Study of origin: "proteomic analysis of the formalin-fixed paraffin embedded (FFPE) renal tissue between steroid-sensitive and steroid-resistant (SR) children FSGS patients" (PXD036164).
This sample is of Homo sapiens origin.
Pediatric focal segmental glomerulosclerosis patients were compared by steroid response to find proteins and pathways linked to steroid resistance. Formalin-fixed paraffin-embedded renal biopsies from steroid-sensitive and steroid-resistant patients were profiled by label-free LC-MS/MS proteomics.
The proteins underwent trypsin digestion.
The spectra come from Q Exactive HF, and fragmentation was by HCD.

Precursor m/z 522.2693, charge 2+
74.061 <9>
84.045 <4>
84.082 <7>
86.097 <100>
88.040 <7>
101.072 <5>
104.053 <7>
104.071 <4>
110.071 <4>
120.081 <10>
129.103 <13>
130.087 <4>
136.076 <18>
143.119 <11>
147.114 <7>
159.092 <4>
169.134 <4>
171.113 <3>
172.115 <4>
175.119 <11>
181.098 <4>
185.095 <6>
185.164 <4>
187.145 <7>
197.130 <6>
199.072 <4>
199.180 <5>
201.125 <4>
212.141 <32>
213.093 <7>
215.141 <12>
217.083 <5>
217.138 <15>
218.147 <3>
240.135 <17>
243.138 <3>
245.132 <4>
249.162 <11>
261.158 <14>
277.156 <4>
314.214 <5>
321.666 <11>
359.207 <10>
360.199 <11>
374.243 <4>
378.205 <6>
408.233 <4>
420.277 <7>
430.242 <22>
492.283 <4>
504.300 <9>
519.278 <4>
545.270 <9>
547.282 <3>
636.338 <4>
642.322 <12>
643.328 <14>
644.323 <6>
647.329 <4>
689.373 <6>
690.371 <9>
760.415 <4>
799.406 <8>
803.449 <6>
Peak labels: y1 +K 147.114 | y3 +GG 261.158 | y4 +F 408.233 | y6 +LD 636.338 | y7 +Y 799.406 | b2 +ML 245.132 | y1-H2O 129.103 | y1-NH3 130.087 | a2 217.138 | Imm-K-NH3 84.082 | Imm-L/I 86.097 | Imm-D 88.040 | Imm-M 104.053 | Imm-F 120.081 | Imm-Y 136.076
Call: MLYLDFGGK
Match confidence: almost certain
Modified residues: none | Chemical formula: C49H74N10O13S | Theoretical neutral mass: 1042.5158 Da | Mass error: +7.9 ppm | Intensity explained: 38% | Cleavages seen: 5 of 8 | From protein: Beta-1-syntrophin (SNTB1, Q13884) | Observed mass: 1042.524 Da | Residues the ladder does not order: M1-L2, L4-D5
Another precursor seems to contribute: LYTLVLTDPDAPSR/3 at m/z 520.95, with y1 175.119 | b2 277.156 | y3 359.207 | b3 378.205 | y4 430.242 | y5 545.270 | y6 642.322